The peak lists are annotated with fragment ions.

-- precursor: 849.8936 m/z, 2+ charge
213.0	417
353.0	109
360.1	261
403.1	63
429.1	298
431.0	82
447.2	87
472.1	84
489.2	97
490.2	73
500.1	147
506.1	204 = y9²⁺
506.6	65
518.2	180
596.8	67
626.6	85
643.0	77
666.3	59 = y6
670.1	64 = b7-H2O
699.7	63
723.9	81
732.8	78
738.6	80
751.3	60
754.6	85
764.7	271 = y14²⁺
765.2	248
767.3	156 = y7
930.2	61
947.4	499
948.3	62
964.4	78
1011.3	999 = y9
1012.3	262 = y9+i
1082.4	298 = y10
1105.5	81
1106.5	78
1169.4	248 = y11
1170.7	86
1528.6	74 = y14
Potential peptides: {"AVPDFSAPM[+15.9949]TGDATFR": "very likely, 90%"}
PTMs: oxidation on M9
Chemical formula: C74H111N19O25S
Calculated monoisotopic mass: 1697.7719 Da
Error: +0.4 ppm
Explained intensity: 41%
Cleavages seen: 6 of 15
Protein match: thioredoxin-dependent peroxiredoxin (H16_A2269, Q0K9F5)
Residues: 8-23
Protein's organism: Cupriavidus necator
Observed mass: 1697.773 Da
Order not shown by the fragments: A1-V2, P3-F5, P8-M9, G11-R16

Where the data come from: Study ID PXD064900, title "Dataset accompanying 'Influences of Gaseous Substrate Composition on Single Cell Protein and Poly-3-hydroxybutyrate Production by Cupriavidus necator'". Sample: Cupriavidus necator H16. Sample conditions: strain: H16 (ATCC 17699); material: cell pellet; medium: defined minimal medium DSM 55 modified. The enzyme used for digestion was trypsin. Instrument = Orbitrap Fusion Lumos. Fragment tolerance: 0.5 m/z.